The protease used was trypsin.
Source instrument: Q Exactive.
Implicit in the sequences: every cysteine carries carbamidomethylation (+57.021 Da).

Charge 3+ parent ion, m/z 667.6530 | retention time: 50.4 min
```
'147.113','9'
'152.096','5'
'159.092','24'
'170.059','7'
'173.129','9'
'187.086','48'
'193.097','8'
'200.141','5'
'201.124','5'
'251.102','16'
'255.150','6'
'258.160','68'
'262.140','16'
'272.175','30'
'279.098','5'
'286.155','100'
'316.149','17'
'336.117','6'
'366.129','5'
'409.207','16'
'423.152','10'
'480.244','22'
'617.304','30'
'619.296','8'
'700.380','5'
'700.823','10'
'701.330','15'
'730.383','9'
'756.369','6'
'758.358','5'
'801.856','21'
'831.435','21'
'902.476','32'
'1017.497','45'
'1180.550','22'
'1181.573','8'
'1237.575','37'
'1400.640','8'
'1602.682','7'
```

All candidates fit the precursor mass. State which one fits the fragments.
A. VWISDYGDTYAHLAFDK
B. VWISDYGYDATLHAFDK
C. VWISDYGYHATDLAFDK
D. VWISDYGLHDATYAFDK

The answer is B.

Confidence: confident, 99%
Explained peaks:
y1	147.113
W immonium	159.092
IS-CO internal	173.129
IS internal	201.124
DY-CO internal	251.102
a2	258.160
y2	262.140
DY internal	279.098
b2	286.155
ISD internal	316.149
DYG internal	336.117
SDY internal	366.129
y3	409.207
SDYG internal	423.152
y4	480.244
y5	617.304
y11(2+)	619.296
y12(2+)	700.823
y12(2+) 13C	701.330
y6	730.383
y14(2+)	801.856
y7	831.435
y8	902.476
y9	1017.497
y10	1180.550
y11	1237.575
y12	1400.640
y14	1602.682